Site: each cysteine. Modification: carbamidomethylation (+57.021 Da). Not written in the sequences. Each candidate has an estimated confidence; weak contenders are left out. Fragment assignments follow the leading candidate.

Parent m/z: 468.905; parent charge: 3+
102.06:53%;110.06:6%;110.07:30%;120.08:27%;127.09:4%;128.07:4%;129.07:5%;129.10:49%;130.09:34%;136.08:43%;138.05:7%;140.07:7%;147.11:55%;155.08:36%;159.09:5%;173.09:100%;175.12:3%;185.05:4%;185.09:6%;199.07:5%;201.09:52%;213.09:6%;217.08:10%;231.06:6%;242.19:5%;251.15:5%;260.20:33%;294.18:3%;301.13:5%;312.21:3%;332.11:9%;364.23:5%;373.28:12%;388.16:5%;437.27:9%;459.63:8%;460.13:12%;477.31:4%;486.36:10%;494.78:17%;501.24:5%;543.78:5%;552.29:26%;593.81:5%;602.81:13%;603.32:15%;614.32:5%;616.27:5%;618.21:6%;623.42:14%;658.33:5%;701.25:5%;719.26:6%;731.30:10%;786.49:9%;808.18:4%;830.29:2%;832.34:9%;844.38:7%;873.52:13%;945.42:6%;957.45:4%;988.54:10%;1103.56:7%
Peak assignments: 147.11: y1 +K, 260.20: y2 +L, 373.28: y3 +I, 486.36: y4 +I, 623.42: y5 +H, 312.21: y5++, 786.49: y6 +Y, 873.52: y7 +S, 437.27: y7++, 988.54: y8 +D, 494.78: y8++, 1103.56: y9 +N[Deamidated], 552.29: y9++, 602.81: y10++ +T, 201.09: b2 +AE, 129.10: y1-H2O, 130.09: y1-NH3, 242.19: y2-H2O, 543.78: y9-NH3++, 593.81: y10-H2O++, 658.33: y11-H2O++, 173.09: a2, 199.07: internal TN[Deamidated]-H2O, 217.08: internal TN[Deamidated], 231.06: internal N[Deamidated]D, 251.15: internal HI, 301.13: internal YH, 332.11: internal TN[Deamidated]D, 364.23: internal HII, 388.16: internal SYH, 477.31: internal HIIL, 501.24: internal SYHI, 102.06: imm. E, 110.07: imm. H, 136.08: imm. Y, 603.32: y10++ M+1
Sequence: AETN[Deamidated]DSYHIILK (confidence 99%)
Calculated mass: 1403.6933 Da | Explained intensity: 76% | Source protein: Alpha-globin transcription factor CP2 (TFCP2, Q12800) | Location: 491-502 | Protein's organism: Homo sapiens | Precursor neutral mass: 1403.693 Da | Order taken from the database: A1-E2

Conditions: Taxonomy: Homo sapiens. Experimental condition: strain: LoVo. The protein sample was treated with trypsin for digestion. Which fragmentation method? HCD.